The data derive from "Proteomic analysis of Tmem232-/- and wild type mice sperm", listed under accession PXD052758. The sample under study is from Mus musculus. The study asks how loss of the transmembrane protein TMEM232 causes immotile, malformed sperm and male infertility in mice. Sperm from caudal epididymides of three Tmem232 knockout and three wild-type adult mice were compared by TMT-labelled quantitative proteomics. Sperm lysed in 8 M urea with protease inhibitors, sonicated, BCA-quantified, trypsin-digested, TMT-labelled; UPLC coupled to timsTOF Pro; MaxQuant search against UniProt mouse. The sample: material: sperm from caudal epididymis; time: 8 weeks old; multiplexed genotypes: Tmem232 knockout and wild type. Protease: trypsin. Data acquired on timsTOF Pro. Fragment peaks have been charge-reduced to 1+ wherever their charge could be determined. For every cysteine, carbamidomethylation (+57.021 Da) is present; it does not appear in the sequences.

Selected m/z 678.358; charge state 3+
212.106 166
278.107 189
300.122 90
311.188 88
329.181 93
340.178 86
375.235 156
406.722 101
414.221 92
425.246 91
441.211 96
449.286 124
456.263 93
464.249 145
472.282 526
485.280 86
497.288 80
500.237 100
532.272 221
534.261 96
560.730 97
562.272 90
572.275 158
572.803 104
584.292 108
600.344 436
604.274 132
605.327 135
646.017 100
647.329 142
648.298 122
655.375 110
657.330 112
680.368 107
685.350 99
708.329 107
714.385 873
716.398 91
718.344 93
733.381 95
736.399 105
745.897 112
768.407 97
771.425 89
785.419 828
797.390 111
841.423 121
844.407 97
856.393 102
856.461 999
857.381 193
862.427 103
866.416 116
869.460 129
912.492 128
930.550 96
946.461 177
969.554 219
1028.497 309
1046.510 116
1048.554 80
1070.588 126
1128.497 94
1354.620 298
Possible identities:
* TINYLQETTLAANQPLSR (very high, 99%)
PTMs: none; Molecular formula: C88H145N25O30; Theoretical neutral mass: 2032.0589 Da; Share of listed intensity explained: 48%; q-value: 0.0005; Taxon: Mus musculus; Precursor neutral mass: 2032.052 Da
Annotation:
329.181	b3
375.235	y3
472.282	y4
485.280	y9 2+
600.344	y5
605.327	b5
714.385	y6
733.381	b6
768.407	y7-NH3
771.425	y14 2+
785.419	y7
844.407	b7-H2O
856.461	y8
862.427	b7
946.461	b8-NH3
969.554	y9
1046.510	b9-H2O
1070.588	y10